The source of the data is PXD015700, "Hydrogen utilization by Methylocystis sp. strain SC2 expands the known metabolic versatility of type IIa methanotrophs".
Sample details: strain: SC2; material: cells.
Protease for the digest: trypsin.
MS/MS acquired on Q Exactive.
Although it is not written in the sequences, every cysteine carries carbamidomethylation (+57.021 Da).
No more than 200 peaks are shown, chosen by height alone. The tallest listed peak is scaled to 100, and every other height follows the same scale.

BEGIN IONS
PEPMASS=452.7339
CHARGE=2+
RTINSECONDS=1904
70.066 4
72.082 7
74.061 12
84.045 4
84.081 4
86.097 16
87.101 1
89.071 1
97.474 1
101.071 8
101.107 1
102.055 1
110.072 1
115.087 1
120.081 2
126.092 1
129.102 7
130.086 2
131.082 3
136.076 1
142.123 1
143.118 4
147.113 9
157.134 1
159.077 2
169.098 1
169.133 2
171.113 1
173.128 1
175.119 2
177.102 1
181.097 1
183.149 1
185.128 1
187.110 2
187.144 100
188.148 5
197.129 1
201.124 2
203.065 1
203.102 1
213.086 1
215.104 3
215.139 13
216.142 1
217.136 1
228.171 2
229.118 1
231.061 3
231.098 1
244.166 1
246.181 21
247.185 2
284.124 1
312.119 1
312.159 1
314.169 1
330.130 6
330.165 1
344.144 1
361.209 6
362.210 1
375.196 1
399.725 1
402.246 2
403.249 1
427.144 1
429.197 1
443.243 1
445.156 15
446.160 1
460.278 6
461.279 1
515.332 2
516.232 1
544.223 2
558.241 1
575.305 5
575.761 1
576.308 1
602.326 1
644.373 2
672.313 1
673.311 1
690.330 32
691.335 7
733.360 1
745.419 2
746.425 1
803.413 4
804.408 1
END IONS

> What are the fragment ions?
y_1 +K 147.11 | y_2 +V 246.18 | y_3 +D 361.21 | y_4 +V 460.28 | y_5 +D 575.31 | y_6 +D 690.33 | y_7 +L 803.41 | b_2 +TL 215.14 | b_3 +D 330.17 | y_1-H2O 129.10 | y_1-NH3 130.09 | y_2-H2O 228.17 | y_6-H2O 672.31 | b_2-H2O 197.13 | b_3-H2O 312.16 | a_1 74.06 | a_2 187.14 | int(LD-CO) 201.12 | int(DD-CO) 203.07 | int(DV) 215.10 | int(LD) 229.12 | int(DD) 231.06 | int(VDV) 314.17 | int(DDV) 330.13 | int(LDD) 344.14 | int(DVDV) 429.20 | int(DDVD) 445.16 | imm V 72.08 | imm K-NH3 84.08 | imm L/I 86.10 | imm K 101.11 | imm L/I isotope 87.10 | a_2 isotope 188.15 | b_2 isotope 216.14 | y_2 isotope 247.19 | y_3 isotope 362.21 | int(DDVD) isotope 446.16 | y_4 isotope 461.28 | y_5 isotope 576.31 | y_6 isotope 691.34

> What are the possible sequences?
TLDDVDVK
Assignment confidence: firm
Not ruled out: n/a

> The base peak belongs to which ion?
m/z 187.144 is labelled a_2, which refers to the first 2 residues (TL), charge 1+, minus CO.

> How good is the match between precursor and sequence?
Computed m/z 452.7347, giving -1.9 ppm error.